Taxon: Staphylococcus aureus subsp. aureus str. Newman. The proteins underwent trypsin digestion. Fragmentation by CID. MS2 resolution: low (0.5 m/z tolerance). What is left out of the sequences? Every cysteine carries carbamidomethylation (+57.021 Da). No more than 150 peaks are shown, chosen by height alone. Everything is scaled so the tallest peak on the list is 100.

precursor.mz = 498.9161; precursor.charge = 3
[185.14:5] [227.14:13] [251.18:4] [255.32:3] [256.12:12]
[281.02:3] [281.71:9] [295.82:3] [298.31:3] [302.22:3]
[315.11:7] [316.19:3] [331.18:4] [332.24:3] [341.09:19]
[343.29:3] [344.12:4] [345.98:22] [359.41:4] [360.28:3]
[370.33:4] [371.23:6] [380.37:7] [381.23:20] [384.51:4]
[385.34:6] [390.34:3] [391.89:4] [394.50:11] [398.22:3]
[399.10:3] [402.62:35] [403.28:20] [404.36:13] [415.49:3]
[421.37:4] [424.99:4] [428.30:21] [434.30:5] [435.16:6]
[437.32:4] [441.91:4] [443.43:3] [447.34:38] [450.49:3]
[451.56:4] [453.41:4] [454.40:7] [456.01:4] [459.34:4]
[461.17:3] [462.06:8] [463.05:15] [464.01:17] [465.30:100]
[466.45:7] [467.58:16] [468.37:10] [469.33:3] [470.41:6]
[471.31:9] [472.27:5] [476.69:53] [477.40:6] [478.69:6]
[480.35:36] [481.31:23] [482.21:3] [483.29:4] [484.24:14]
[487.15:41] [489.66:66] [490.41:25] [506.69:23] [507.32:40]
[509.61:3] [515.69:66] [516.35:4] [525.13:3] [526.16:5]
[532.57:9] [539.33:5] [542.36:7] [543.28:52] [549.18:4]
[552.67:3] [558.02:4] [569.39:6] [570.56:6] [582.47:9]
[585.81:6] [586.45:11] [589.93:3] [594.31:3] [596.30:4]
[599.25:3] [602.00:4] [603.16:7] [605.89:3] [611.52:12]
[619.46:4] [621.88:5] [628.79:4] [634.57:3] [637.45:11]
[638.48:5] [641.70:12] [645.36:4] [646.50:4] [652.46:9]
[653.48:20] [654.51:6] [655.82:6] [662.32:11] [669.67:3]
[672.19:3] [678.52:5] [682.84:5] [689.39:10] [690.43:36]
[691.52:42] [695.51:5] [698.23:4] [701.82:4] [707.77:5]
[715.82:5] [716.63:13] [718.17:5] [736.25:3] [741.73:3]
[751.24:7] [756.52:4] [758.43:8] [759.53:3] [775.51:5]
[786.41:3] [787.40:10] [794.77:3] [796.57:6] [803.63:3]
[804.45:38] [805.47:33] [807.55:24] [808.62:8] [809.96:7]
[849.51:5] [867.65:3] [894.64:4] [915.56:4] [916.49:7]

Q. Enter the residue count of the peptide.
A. 13 residues long.

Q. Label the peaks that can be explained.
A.
251.18 → b2
256.12 → y2
281.71 → b5++
345.98 → y6++
371.23 → y3
402.62 → y7++
428.30 → y4
447.34 → b4-H2O
465.30 → b4
466.45 → b4 isotope
476.69 → b8++
515.69 → y9++
543.28 → y5
611.52 → b11-H2O++
690.43 → y6
691.52 → b6
787.40 → y7-NH3 or b7-H2O
804.45 → y7

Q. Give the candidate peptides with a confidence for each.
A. HLTIPENFDGDTK(+8), 0.99

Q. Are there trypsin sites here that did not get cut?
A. None were missed.